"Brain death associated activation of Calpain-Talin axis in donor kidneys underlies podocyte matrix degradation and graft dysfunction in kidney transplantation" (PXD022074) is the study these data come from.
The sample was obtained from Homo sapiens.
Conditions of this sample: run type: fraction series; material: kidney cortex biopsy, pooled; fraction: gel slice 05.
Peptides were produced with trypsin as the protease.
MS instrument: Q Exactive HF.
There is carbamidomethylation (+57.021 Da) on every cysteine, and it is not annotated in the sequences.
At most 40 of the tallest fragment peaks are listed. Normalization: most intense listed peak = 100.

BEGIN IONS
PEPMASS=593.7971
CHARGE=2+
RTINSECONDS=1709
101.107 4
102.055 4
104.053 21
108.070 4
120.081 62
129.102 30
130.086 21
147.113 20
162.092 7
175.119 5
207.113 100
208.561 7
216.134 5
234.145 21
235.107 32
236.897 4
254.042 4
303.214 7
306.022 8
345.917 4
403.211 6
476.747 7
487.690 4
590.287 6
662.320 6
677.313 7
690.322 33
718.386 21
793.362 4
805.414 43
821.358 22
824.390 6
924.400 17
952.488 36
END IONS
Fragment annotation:
immonium K: 101.11
immonium E: 102.06
immonium F: 120.08
y1-H2O: 129.10
y1-NH3: 130.09
y1: 147.11
a2: 207.11
b2: 235.11
y2: 303.21
y7++: 403.21
y8++: 476.75
y6: 718.39
y7: 805.41
y8: 952.49
Proposed peptide: SFFSGTQERK
Conf.: high
Close rivals: nothing close
Modifications: none; Formula: C52H79N15O17; Calculated monoisotopic mass: 1185.5778 Da; Matched intensity: 67%; Bond coverage: 5 of 9; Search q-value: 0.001; Taxon: Homo sapiens; Neutral mass: 1185.580 Da